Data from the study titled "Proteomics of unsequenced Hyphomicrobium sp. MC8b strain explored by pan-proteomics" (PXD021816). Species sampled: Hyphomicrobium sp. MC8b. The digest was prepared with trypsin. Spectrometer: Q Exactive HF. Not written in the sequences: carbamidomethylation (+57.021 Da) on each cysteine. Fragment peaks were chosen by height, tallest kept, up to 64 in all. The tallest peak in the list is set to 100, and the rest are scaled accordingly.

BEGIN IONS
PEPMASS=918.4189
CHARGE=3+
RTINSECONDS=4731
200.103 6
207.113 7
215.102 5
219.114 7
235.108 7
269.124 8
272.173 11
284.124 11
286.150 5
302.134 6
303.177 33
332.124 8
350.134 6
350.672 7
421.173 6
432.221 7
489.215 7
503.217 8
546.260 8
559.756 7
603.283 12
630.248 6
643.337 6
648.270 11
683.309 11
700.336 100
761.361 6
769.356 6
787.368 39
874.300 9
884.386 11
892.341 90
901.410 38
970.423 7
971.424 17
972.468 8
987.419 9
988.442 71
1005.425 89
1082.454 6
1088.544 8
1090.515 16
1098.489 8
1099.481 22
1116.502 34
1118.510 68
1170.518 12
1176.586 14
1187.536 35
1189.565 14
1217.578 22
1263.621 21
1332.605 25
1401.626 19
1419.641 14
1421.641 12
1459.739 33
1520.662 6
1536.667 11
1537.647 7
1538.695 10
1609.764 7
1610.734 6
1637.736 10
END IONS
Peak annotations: 303.177 is y2; 432.221 is y3; 546.260 is y4; 603.283 is y5; 700.336 is y6; 350.672 is y6++; 787.368 is y7; 901.410 is y8; 988.442 is y9; 1116.502 is y10; 1187.536 is y11; 1419.641 is b12; 1637.736 is b14; 286.150 is y2-NH3; 683.309 is y6-NH3; 769.356 is y7-H2O; 884.386 is y8-NH3; 971.424 is y9-NH3; 1098.489 is y10-H2O; 1099.481 is y10-NH3; 1170.518 is y11-NH3; 1401.626 is b12-H2O; 200.103 is internal AQ; 215.102 is internal VD; 219.114 is internal FA; 269.124 is internal PGN
Proposed peptide: EDSRDFDIIVDNFAQSNSPGNEQR - 90%
Modifications: none
Formula: C114H173N35O45
Calculated monoisotopic mass: 2752.2325 Da
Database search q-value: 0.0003
Source protein: Family 5 extracellular solute-binding protein (HYPDE_37418, N0BGA0)
Neutral mass: 2752.235 Da
Order not fixed by the main ion series: E1-N12, Q23-R24